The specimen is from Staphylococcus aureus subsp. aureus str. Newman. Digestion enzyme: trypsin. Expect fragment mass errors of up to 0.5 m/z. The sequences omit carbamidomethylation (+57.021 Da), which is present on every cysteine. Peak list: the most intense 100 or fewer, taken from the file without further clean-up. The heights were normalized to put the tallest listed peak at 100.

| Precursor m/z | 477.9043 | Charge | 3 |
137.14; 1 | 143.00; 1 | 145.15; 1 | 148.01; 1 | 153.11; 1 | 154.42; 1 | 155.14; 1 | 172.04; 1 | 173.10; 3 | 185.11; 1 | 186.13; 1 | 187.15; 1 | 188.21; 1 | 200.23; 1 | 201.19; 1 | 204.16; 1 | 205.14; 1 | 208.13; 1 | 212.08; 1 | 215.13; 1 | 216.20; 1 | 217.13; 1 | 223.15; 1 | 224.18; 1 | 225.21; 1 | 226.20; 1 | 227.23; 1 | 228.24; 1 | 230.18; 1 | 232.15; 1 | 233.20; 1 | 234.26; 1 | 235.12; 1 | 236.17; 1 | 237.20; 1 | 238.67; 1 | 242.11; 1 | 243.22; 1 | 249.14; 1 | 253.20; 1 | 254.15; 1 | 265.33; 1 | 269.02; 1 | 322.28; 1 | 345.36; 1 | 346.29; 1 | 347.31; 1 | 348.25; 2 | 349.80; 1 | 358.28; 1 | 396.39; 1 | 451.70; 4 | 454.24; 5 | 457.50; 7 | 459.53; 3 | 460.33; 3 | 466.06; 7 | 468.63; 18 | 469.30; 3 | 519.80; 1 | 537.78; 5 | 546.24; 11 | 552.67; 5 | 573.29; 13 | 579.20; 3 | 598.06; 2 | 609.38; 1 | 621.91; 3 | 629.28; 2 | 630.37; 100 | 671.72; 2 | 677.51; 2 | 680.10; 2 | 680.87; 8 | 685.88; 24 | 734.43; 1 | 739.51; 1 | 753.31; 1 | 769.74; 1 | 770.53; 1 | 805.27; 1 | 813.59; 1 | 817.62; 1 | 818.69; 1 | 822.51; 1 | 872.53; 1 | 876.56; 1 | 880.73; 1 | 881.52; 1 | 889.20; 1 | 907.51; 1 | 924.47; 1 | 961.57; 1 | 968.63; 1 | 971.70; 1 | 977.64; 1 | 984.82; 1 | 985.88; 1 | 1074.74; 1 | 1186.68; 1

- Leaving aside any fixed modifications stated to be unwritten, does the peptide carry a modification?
  Yes, modified as follows: a heavy SILAC label on K8 and a heavy SILAC label on R12.

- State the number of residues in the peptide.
  Length: 12 residues.

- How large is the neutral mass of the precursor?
  (m/z − 1.00728) × 3 = 1430.691 Da.

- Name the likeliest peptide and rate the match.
  - ATNANFDK[Label:13C(6)15N(2)]DVYR[Label:13C(6)15N(4)], 99%

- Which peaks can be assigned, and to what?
  630.37 is y(10)^2; 573.29 is y(9)^2; 680.87 is y(11)^2; 537.78 is y(8)^2; 173.10 is b(2)

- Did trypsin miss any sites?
  None were missed.